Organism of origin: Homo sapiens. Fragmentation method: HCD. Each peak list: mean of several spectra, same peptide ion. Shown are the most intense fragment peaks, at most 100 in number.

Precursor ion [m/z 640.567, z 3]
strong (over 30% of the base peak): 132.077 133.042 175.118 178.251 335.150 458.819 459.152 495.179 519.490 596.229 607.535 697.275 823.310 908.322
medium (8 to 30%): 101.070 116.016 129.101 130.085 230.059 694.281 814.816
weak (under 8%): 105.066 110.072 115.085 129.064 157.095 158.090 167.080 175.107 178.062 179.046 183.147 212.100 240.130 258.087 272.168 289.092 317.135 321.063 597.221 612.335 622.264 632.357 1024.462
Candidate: NC[Carbamidomethyl]C[Carbamidomethyl]RPSC[Carbamidomethyl]C[Carbamidomethyl]QTTC[Carbamidomethyl]C[Carbamidomethyl]R (fairly high, 90%)
PTMs: carbamidomethylation on C2, carbamidomethylation on C3, carbamidomethylation on C7, carbamidomethylation on C8, carbamidomethylation on C12 and carbamidomethylation on C13
Calculated monoisotopic mass: 1918.6783 Da
Matched intensity: 50%
Identified fragments: imm C(cam) at 133.042, y4 at 596.229, y5 at 697.275, y1 at 175.118, y12++ at 823.310, y2 at 335.150, y3 at 495.179, imm Q at 101.070, y2-H2O at 317.135, int(C[Carbamidomethyl]C[Carbamidomethyl]) at 321.063, int(C[Carbamidomethyl]Q) at 289.092, y1-NH3 at 158.090